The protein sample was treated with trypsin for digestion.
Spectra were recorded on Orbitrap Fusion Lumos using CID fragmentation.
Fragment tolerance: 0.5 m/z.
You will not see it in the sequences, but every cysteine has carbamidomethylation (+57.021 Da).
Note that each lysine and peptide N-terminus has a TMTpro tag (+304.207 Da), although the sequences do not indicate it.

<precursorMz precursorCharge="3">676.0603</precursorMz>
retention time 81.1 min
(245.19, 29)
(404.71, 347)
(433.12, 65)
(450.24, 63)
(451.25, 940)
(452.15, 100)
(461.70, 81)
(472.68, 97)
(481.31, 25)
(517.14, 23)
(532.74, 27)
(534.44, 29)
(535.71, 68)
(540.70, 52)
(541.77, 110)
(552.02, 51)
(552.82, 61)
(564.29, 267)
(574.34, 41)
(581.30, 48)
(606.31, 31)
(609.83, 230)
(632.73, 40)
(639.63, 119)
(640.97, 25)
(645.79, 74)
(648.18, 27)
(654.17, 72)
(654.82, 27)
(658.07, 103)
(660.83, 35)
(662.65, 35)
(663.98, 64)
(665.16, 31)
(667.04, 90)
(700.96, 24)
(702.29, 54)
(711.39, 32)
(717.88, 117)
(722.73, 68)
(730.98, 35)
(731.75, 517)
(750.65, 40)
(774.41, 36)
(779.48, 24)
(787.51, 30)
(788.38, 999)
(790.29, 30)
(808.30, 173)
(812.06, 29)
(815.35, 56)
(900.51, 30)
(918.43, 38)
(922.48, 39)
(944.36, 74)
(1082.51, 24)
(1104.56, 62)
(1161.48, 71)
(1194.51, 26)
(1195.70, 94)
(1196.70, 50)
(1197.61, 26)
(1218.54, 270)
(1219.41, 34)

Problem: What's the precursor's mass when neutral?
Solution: 2025.159 Da, i.e. (m/z − 1.00728) × 3.

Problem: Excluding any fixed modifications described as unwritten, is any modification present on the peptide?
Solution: No, nothing to report.

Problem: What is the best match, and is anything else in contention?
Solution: VGLQLECGGPFLK, probability 99%

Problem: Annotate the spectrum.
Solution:
404.71,y4^2
451.25,y1
452.15,y1 isotope
461.70,y6^2
472.68,b6^2
541.77,y7^2
552.82,b7^2
564.29,y2
574.34,b3
581.30,b8^2
606.31,y8^2
609.83,b9^2
658.07,b10^2
702.29,b4
711.39,y3
717.88,y10-18^2
731.75,b11^2
788.38,b12^2
808.30,y4
812.06,y12^2
815.35,b5
922.48,y6
944.36,b6
1082.51,y7
1104.56,b7
1161.48,b8
1218.54,b9
1219.41,b9 isotope

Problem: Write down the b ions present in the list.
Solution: b3, b4, b5, b6, b7, b8, b9, b10, b11 and b12.

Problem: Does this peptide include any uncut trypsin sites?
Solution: No, none.